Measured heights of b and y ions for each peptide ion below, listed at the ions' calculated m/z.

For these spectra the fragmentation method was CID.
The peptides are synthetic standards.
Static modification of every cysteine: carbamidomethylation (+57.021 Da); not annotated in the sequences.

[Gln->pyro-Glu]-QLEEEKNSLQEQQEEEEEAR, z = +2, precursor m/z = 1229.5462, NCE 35
354.166 = 3 b_3
375.199 = 3 y_3
483.209 = 12 b_4
504.241 = 7 y_4
612.251 = 16 b_5
633.284 = 10 y_5
740.346 = 1 b_6
759.339 = 2 y_12++
762.326 = 14 y_6
854.389 = 3 b_7
891.369 = 20 y_7
923.924 = 39 y_15++
941.421 = 3 b_8
988.446 = 30 y_16++
1019.428 = 53 y_8
1052.967 = 31 y_17++
1054.505 = 4 b_9
1117.488 = 8 y_18++
1147.486 = 53 y_9
1174.030 = 1 y_19++
1182.564 = 2 b_10
1276.529 = 30 y_10
1311.606 = 1 b_11
1404.587 = 100 y_11
1439.665 = 7 b_12
1517.671 = 3 y_12
1604.703 = 2 y_13
1718.746 = 1 y_14
1846.841 = 8 y_15
1975.884 = 2 y_16

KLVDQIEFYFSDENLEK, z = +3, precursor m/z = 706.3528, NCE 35
276.155 = 9 y_2
341.255 = 3 b_3
374.180 = 1 y_6++
389.239 = 5 y_3
413.737 = 2 b_7++
417.696 = 4 y_7++
456.282 = 6 b_4
487.271 = 13 b_8++
491.230 = 44 y_8++
503.282 = 14 y_4
568.803 = 25 b_9++
572.761 = 22 y_9++
584.340 = 4 b_5
632.325 = 18 y_5
642.337 = 74 b_10++
646.296 = 18 y_10++
685.853 = 45 b_11++
697.424 = 21 b_6
743.367 = 13 b_12++
747.352 = 44 y_6
767.359 = 1 y_12++
807.888 = 14 b_13++
826.467 = 21 b_7
831.388 = 2 y_13++
834.384 = 100 y_7
864.909 = 6 b_14++
888.902 = 3 y_14++
921.451 = 29 b_15++
938.436 = 2 y_15++
973.535 = 33 b_8
981.452 = 62 y_8
985.973 = 62 b_16++
994.978 = 3 y_16++
1136.599 = 33 b_9
1144.516 = 9 y_9
1283.667 = 3 b_10
1291.584 = 2 y_10

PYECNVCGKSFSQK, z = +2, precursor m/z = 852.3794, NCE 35
261.123 = 9 b_2
362.203 = 26 y_3
390.166 = 22 b_3
391.214 = 9 y_7++
509.272 = 13 y_4
550.197 = 22 b_4
554.731 = 4 b_9++
577.785 = 17 y_10++
596.304 = 61 y_5
598.247 = 13 b_10++
657.800 = 30 y_11++
664.240 = 17 b_5
671.781 = 4 b_11++
715.297 = 13 b_12++
722.321 = 87 y_12++
724.399 = 43 y_6
763.308 = 65 b_6
779.327 = 39 b_13++
781.420 = 48 y_7
803.853 = 57 y_13++
923.339 = 43 b_7
941.451 = 100 y_8
980.360 = 13 b_8
1040.519 = 17 y_9
1108.455 = 35 b_9
1154.562 = 26 y_10
1195.487 = 13 b_10
1314.593 = 43 y_11
1342.555 = 22 b_11
1429.588 = 13 b_12
1443.635 = 13 y_12
1557.646 = 9 b_13
1606.699 = 4 y_13

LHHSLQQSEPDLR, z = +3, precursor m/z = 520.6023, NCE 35
175.119 = 4 y_1
251.150 = 12 b_2
288.203 = 77 y_2
294.666 = 2 b_5++
358.696 = 29 b_6++
388.209 = 4 b_3
403.230 = 4 y_3
422.725 = 59 b_7++
466.241 = 36 b_8++
475.241 = 4 b_4
486.741 = 6 y_8++
500.283 = 100 y_4
530.762 = 69 b_9++
543.283 = 2 y_9++
579.289 = 2 b_10++
586.799 = 2 y_10++
588.325 = 11 b_5
629.325 = 29 y_5
636.802 = 88 b_11++
655.328 = 7 y_11++
693.344 = 2 b_12++
716.357 = 52 y_6
723.858 = 3 y_12++
844.416 = 23 y_7
931.474 = 2 b_8
1060.517 = 5 b_9

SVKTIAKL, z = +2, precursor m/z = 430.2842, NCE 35
132.102 = 7 y_1
187.108 = 28 b_2
260.197 = 19 y_2
315.203 = 7 b_3
331.234 = 16 y_3
337.234 = 100 y_6++
364.737 = 25 b_7++
386.768 = 10 y_7++
416.250 = 12 b_4
444.318 = 13 y_4
529.334 = 17 b_5
545.366 = 69 y_5
600.372 = 68 b_6
673.461 = 83 y_6
728.466 = 22 b_7

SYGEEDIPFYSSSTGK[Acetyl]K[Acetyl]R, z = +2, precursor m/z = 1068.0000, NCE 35
345.224 = 2 y_2
515.330 = 2 y_3
566.209 = 2 b_5
572.352 = 4 y_4
622.817 = 1 y_10++
671.344 = 2 y_11++
673.399 = 2 y_5
681.236 = 7 b_6
727.886 = 1 y_12++
760.431 = 5 y_6
794.320 = 17 b_7
847.463 = 6 y_7
891.373 = 2 b_8
895.891 = 4 b_16++
914.442 = 2 y_15++
934.495 = 12 y_8
942.952 = 3 y_16++
980.944 = 2 b_17++
1024.484 = 6 y_17++
1038.442 = 4 b_9
1097.559 = 5 y_9
1201.505 = 6 b_10
1244.627 = 2 y_10
1288.537 = 3 b_11
1341.680 = 100 y_11
1454.764 = 5 y_12
1563.649 = 1 b_14
1569.791 = 3 y_13
1960.881 = 2 b_17

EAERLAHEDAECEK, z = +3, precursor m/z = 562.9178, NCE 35
201.087 = 2 b_2
243.619 = 3 b_4++
276.155 = 6 y_2
283.118 = 1 y_4++
300.161 = 2 b_5++
318.637 = 2 y_5++
330.130 = 2 b_3
335.680 = 3 b_6++
376.150 = 2 y_6++
404.209 = 65 b_7++
436.186 = 24 y_3
440.671 = 5 y_7++
468.730 = 64 b_8++
486.231 = 10 b_4
509.201 = 70 y_8++
526.244 = 66 b_9++
544.719 = 100 y_9++
565.229 = 2 y_4
599.315 = 6 b_5
601.261 = 13 y_10++
626.284 = 25 b_11++
636.266 = 37 y_5
670.352 = 41 b_6
679.312 = 30 y_11++
706.299 = 23 b_12++
743.833 = 33 y_12++
751.293 = 88 y_6
770.820 = 33 b_13++
779.352 = 18 y_13++
807.411 = 15 b_7
880.335 = 59 y_7
1017.394 = 4 y_8
1088.431 = 1 y_9
1122.517 = 1 b_10

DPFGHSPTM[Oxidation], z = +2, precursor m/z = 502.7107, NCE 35
166.053 = 43 y_1
213.087 = 19 b_2
267.101 = 12 y_2
277.622 = 7 b_5++
294.626 = 5 y_5++
360.155 = 31 b_3
364.154 = 31 y_3
396.671 = 79 y_7++
417.177 = 5 b_4
420.188 = 10 b_8++
445.197 = 57 y_8++
451.186 = 26 y_4
554.236 = 24 b_5
588.245 = 5 y_5
641.268 = 29 b_6
645.266 = 71 y_6
738.321 = 7 b_7
792.334 = 50 y_7
839.368 = 100 b_8